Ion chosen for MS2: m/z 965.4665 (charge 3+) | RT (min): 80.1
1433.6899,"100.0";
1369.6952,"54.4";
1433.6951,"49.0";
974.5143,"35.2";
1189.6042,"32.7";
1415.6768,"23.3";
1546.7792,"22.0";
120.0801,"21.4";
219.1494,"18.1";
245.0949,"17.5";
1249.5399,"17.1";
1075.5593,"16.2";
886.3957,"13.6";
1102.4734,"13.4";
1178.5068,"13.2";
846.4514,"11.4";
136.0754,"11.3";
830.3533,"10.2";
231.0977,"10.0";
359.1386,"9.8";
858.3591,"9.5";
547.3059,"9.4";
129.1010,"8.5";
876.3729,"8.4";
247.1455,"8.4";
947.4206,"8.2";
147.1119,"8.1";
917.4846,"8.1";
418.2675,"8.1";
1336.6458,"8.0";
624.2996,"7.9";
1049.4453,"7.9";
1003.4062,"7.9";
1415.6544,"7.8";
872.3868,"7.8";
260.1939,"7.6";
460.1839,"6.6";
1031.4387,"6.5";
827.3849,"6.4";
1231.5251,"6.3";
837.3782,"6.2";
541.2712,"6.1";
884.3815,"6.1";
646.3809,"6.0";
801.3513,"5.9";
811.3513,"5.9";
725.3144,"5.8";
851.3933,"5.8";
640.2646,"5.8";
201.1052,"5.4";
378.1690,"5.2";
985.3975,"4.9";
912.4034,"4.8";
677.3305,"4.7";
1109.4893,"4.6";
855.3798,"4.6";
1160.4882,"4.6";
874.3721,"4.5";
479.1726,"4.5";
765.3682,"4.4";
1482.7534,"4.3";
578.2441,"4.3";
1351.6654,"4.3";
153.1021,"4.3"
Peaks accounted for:
147.1119,y1
260.1939,y2
418.2675,y4
547.3059,y5
646.3809,y6
846.4514,y8
917.4846,y9
974.5143,y10
1075.5593,y11
1189.6042,y12
1336.6458,y13
1433.6951,y14
1546.7792,y15
247.1455,b2
624.2996,b5
886.3957,b7
1049.4453,b8
1178.5068,b9
1249.5399,b10
129.1010,y1-H2O
1369.6952,y14-CH4SO
1415.6768,y14-H2O
765.3682,y15-NH3²⁺
1031.4387,b8-H2O
1160.4882,b9-H2O
1231.5251,b10-H2O
219.1494,a2
231.0977,internal TE
245.0949,internal PM(ox)
359.1386,internal PM(ox)N
460.1839,internal PM(ox)NT
120.0801,immonium F
136.0754,immonium Y
Candidate sequences:
  FVTEFFDYEAVLPM(ox)NTGAEAVESALK (secure, 99%)
Modified residues: oxidation on M14
Formula: C132H196N28O43S
Mass error: +1.6 ppm
Bond coverage: 19 of 25
Precursor neutral mass: 2893.378 Da
Stretches of unproven order: F1-V2, T3-F5, F6-D7, E19-A20, S23-A24

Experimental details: Cleaved with trypsin.